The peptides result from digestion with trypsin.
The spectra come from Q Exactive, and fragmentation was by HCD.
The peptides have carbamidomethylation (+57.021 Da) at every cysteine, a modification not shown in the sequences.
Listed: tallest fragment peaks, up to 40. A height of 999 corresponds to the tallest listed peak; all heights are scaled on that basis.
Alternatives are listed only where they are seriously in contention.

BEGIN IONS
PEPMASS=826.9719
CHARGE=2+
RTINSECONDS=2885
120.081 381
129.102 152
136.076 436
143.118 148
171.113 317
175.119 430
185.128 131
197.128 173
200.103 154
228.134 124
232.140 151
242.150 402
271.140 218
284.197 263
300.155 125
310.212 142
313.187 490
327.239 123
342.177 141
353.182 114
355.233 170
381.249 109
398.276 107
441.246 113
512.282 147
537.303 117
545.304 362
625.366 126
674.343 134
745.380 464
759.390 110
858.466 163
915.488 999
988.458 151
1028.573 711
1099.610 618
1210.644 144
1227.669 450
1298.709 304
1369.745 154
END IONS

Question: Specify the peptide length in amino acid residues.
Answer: Residue count: 17.

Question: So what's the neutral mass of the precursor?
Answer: 1651.929 Da, i.e. (m/z − 1.00728) × 2.

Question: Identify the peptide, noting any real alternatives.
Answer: IGIAAQALGLAEGALER 99%

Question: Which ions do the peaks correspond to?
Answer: y1 at 175.119; y5 at 545.304; y6 at 674.343; y7 at 745.380; y8 at 858.466; y9 at 915.488; y10 at 1028.573; y11 at 1099.610; y12 at 1227.669; y13 at 1298.709; y14 at 1369.745; b2 at 171.113; b3 at 284.197; b4 at 355.233; b7 at 625.366; y12-NH3 at 1210.644; b6-NH3 at 537.303; a2 at 143.118; a4 at 327.239; IA internal at 185.128; AQ internal at 200.103; GIA internal at 242.150; AAQ internal at 271.140; QAL internal at 313.187; AAQA internal at 342.177

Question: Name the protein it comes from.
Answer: Acyl-CoA dehydrogenase (CPT75_19930, A0A317G571, Butyrivibrio fibrisolvens), residues 251 to 267; the same sequence is also encoded elsewhere (other genes: 1).

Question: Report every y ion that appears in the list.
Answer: y1, y5, y6, y7, y8, y9, y10, y11, y12, y13 and y14.

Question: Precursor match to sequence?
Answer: m/z calculated: 826.9701. Resulting error: +2.1 ppm.